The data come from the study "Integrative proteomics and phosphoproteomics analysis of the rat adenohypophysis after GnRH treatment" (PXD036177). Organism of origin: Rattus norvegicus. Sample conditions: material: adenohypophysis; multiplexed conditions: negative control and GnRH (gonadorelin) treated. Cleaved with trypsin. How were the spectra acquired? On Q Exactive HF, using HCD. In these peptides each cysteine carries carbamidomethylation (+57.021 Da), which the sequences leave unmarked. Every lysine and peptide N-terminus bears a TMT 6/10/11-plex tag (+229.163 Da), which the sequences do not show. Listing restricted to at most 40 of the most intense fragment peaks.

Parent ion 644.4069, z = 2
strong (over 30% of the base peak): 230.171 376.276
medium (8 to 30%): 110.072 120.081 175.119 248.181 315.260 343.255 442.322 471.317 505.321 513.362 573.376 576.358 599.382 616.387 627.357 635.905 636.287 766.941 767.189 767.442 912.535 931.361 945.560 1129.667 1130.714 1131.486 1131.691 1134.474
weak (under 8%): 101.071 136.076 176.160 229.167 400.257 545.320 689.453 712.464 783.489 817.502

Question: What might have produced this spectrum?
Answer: LQQLAEK - 0.99

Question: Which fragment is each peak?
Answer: 230.171 = intact tag, 376.276 = y1, 343.255 = b1, 576.358 = y3, 315.260 = a1, 505.321 = y2, 945.560 = y6, 471.317 = b2, 599.382 = b3, 912.535 = b6, 712.464 = b4, 101.071 = imm Q, 817.502 = y5, 783.489 = b5

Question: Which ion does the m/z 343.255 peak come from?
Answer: The ion observed at m/z 343.255 is b1. It represents the first residue (L), charge 1+.

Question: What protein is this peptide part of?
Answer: AMP deaminase 2 (Ampd2, Q02356), residues 216 to 222 (other genes whose proteins hold it: 1).

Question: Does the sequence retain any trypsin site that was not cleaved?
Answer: No missed cleavages.